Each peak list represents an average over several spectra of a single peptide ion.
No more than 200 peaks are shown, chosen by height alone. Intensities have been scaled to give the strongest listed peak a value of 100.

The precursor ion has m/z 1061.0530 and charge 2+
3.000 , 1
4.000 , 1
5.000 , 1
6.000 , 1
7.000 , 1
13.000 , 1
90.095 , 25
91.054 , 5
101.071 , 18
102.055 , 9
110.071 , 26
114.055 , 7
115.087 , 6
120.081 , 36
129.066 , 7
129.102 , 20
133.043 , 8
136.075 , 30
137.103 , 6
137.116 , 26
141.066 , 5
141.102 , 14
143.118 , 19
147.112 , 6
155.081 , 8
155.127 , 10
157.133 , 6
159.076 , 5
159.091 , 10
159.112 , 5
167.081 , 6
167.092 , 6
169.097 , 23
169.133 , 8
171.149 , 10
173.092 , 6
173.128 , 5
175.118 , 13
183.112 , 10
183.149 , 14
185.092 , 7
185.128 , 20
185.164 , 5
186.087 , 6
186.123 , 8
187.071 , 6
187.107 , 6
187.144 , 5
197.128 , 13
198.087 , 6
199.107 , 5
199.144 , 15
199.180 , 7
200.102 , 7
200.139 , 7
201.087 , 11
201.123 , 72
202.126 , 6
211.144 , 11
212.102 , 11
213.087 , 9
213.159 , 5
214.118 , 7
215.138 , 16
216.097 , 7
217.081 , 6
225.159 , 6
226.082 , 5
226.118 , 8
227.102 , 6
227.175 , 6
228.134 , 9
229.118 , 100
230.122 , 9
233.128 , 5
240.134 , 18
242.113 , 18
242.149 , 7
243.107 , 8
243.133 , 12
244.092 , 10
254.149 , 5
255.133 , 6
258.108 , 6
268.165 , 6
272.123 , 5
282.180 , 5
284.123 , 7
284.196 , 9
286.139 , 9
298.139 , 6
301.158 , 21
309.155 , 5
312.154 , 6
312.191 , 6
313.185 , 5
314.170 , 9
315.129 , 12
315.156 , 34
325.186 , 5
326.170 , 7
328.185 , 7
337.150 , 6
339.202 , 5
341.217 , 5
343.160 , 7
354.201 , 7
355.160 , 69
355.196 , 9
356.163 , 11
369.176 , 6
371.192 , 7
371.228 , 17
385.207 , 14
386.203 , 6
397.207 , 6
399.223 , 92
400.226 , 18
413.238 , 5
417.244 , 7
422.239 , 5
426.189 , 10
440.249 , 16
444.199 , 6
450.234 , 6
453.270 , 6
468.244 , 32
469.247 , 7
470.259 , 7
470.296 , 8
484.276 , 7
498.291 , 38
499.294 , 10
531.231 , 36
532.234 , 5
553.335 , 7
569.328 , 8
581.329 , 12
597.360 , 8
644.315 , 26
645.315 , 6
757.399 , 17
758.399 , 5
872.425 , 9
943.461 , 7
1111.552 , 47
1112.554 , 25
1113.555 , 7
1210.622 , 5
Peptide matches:
1. DIAVVVAENVPAADILSEC(+57.02)K(+8.01), 0.99
Monoisotopic mass: 2120.0915 Da | Matched intensity: 49% | Backbone bonds with an ion: 14 of 19 | Source protein: Phenylalanine--tRNA ligase beta subunit (pheT, P07395)
Peak assignments: E immonium at 102.055, C(cam) immonium at 133.043, y1-H2O at 137.116, y1 at 155.127, a2 at 201.123, a2 M+1 at 202.126, b2 at 229.118, b2 M+1 at 230.122, internal-PAA at 240.134, internal-AAD at 258.108, internal-VPA at 268.165, internal-IAV at 284.196, internal-AEN at 315.129, y2 at 315.156, internal-VPAA at 339.202, internal-ENV at 343.160, internal-PAAD at 355.160, internal-PAAD M+1 at 356.163, internal-AADI at 371.192, a4 at 371.228, b4 at 399.223, b4 M+1 at 400.226, internal-ADIL at 413.238, y3-H2O at 426.189, y3 at 444.199, internal-PAADI at 468.244, internal-PAADI M+1 at 469.247, a5 at 470.296, b5 at 498.291, b5 M+1 at 499.294, y4 at 531.231, y4 M+1 at 532.234, internal-PAADIL at 581.329, b6 at 597.360, y5 at 644.315, y5 M+1 at 645.315, y6 at 757.399, y6 M+1 at 758.399, y7 at 872.425, y8 at 943.461, y10 at 1111.552, y10 M+1 at 1112.554, y10 M+2 at 1113.555, y11 at 1210.622

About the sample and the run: The material is from Escherichia coli. Fragmented by HCD.